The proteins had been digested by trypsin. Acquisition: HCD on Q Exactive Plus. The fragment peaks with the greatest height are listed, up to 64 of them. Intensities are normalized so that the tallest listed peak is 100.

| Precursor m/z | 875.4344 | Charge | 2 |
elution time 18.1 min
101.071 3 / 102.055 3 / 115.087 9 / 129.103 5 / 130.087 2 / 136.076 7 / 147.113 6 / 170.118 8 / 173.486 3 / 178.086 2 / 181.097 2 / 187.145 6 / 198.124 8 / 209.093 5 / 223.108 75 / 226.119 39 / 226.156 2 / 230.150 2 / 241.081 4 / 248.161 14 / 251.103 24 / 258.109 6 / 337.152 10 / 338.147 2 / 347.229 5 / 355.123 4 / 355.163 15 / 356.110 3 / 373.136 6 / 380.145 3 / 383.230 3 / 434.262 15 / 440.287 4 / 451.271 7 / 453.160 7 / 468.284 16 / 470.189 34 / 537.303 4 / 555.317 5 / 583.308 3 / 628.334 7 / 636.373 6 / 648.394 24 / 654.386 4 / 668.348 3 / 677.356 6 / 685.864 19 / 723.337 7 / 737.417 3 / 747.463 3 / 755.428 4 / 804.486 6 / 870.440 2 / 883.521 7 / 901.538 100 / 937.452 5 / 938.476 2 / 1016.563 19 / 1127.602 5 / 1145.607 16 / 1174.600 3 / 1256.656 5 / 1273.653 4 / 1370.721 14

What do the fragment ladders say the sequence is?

Precursor m/z 875.4344 at 2+ works out to 1748.854 Da neutral mass.

y ladder from the C-terminus, baseline water + proton = 19.018:
y1 147.113: +128.095 = K
y2 248.161: +101.048 = T
y3 347.229: +99.068 = V
y4 434.262: +87.033 = S
y? 648.394: +214.132 = a gap that may be L/I + T (this step gives no order)
y? 747.463: +99.069 = V
y? 804.486: +57.023 = G
y? 901.538: +97.052 = P
y? 1016.563: +115.025 = D
y? 1145.607: +129.044 = E
y? 1370.721: +225.114 = a gap that may be P + Q (this step gives no order)
Last y ion to MH+: 379.14 = residues not identified by this step

b ladder, starting at 1.007 for a proton, read from the N-terminus:
b2 251.103: +250.096 = a gap that may be S + Y (this step gives no order)
b3 380.145: +129.042 = E

These steps get as far as <250.096>E<225.114>EDPGV<214.132>SVTK, leaving the gaps open.

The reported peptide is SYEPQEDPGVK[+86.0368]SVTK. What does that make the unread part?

250.096: SY, 250.095 by calculation
225.114: PQ, 225.111 by calculation
214.132: K[+86.0368], 214.132 by calculation
Its calculated mass is 1748.847 Da, and the precursor gives 1748.854.

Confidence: high, 90%
Peak annotations: 147.113 y1, 248.161 y2, 347.229 y3, 434.262 y4, 648.394 y5, 747.463 y6, 804.486 y7, 901.538 y8, 451.271 y8++, 1016.563 y9, 1145.607 y10, 1370.721 y12, 685.864 y12++, 251.103 b2, 380.145 b3, 129.103 y1-H2O, 130.087 y1-NH3, 230.150 y2-H2O, 883.521 y8-H2O, 1127.602 y10-H2O, 628.334 y11-H2O++, 677.356 y12-NH3++, 223.108 a2, 198.124 int(PQ-CO), 226.119 int(PQ), 258.109 int(QE), 337.152 int(EPQ-H2O), 355.123 int(QED-H2O), 355.163 int(EPQ), 373.136 int(QED), 468.284 int(PGVK[+86.0368]), 470.189 int(PQED), 555.317 int(PGVK[+86.0368]S), 654.386 int(PGVK[+86.0368]SV), 101.071 immonium Q, 102.055 immonium E, 136.076 immonium Y